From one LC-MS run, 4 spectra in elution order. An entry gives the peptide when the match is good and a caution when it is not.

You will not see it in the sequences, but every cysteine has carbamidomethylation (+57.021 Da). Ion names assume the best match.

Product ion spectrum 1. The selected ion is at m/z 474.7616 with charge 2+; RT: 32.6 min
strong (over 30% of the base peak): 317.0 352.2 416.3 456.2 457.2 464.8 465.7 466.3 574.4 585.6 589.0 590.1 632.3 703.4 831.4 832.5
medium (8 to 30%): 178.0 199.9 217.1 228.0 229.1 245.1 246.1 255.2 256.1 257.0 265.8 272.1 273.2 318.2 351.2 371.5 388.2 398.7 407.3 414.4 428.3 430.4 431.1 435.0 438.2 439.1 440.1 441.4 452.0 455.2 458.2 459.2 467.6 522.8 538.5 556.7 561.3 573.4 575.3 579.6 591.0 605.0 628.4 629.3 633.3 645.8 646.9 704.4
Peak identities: [(246.1, "y2 +QV"), (388.2, "y4 +AA"), (632.3, "y6 +PF"), (561.3, "b5"), (703.4, "b7 +AA"), (352.2, "b7(2+)"), (831.4, "b8 +Q"), (416.3, "b8(2+)"), (228.0, "y2-H2O"), (317.0, "y3 or b3"), (465.7, "precursor-H2O(2+)"), (633.3, "y6+i"), (704.4, "b7+i"), (832.5, "b8+i")]
Hits:
1. KSTPFAAQV | 0.98
PTMs: none | Theoretical neutral mass: 947.5076 Da | Precursor mass error: +1.1 ppm | Observed mass: 947.509 Da

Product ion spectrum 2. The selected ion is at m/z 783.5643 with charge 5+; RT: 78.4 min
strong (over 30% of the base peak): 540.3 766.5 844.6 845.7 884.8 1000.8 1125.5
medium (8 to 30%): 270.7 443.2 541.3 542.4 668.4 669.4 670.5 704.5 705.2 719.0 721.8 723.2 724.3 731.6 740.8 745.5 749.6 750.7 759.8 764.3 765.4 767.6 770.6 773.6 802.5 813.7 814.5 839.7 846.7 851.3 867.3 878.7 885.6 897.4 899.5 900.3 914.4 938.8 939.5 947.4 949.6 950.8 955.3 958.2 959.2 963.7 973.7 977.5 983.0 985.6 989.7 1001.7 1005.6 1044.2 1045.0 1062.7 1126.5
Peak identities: [(443.2, "y4"), (540.3, "y5 +P"), (669.4, "y6 +E"), (914.4, "y8 +MN"), (899.5, "b15(2+)"), (1005.6, "b17(2+) +VI"), (884.8, "b23(3+)"), (1000.8, "b26(3+) +YGQ"), (1125.5, "b29(3+) +MNE"), (541.3, "y5+i")]
Hits:
1. TREGNDFYHEMTDSNVIDKVSLVYGQMNEPPGNR isolated at M+1 | 0.80
Observed mass: 3912.785 Da (M+1 peak)

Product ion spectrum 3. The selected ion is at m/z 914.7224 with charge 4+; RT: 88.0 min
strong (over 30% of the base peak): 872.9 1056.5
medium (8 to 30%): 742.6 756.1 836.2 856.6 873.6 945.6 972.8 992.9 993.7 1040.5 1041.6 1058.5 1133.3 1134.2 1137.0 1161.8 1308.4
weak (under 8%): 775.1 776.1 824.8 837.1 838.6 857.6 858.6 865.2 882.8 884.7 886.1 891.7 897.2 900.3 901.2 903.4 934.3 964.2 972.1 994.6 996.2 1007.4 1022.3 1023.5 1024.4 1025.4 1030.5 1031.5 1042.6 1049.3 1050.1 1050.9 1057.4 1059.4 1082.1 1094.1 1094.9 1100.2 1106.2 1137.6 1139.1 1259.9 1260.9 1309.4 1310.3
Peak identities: [(836.2, "y14(2+)"), (992.9, "y17(2+) +GQQ"), (1133.3, "y20(2+) +PAL"), (756.1, "y20(3+)"), (1161.8, "y21(2+) +G"), (1308.4, "y24(2+) +PPV"), (872.9, "y24(3+)"), (1058.5, "y30(3+)"), (742.6, "b8"), (856.6, "b9 +N"), (1040.5, "b11 +PS"), (1137.6, "b12 +P"), (857.6, "b9+i"), (1041.6, "b11+i")]
Hits:
1. LQVAAGMANPSPPVGPALGQQGVNIMEFCK[+42.0106]AFNAK isolated at M+1 | 0.25
2. LQVAAGMANPSPPVGPALGQQGVNIMEFCKAFNAK[+42.0106] isolated at M+1 | 0.20
3. LQVAAGMANPSPPVGPALGQQGVN[+0.9840]IMEFCK[+42.0106]AFNAK | 0.10
4. LQVAAGMANPSPPVGPALGQQGVNIMEFCK[+42.0106]AFN[+0.9840]AK | 0.10
Observed mass: 3654.860 Da (M+1 peak)

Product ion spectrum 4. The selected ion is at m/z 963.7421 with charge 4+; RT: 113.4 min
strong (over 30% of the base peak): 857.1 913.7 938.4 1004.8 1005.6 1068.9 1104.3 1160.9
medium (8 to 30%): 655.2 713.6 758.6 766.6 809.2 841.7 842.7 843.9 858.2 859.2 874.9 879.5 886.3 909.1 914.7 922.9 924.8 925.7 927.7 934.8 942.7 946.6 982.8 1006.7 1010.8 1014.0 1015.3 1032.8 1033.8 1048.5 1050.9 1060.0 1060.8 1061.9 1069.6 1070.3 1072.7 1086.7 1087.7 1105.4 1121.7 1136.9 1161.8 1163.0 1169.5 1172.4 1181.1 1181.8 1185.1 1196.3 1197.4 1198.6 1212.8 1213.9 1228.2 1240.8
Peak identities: [(1004.8, "y17(2+)"), (1068.9, "y18(2+) +Q"), (1104.3, "y19(2+) +A"), (1160.9, "y20(2+) +L"), (1196.3, "y21(2+) +A"), (766.6, "b14(2+)"), (913.7, "b17-H2O(2+)")]
Hits:
1. NTNFEDAKVLAEQALAQPTTDELMTLVNKFIEEK isolated at M+1 | 0.50
Observed mass: 3850.939 Da (M+1 peak)

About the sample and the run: The proteins were cleaved with trypsin. Acquired on LTQ Orbitrap Elite with CID. Fragments were measured at unit resolution, so match them within 0.5 m/z.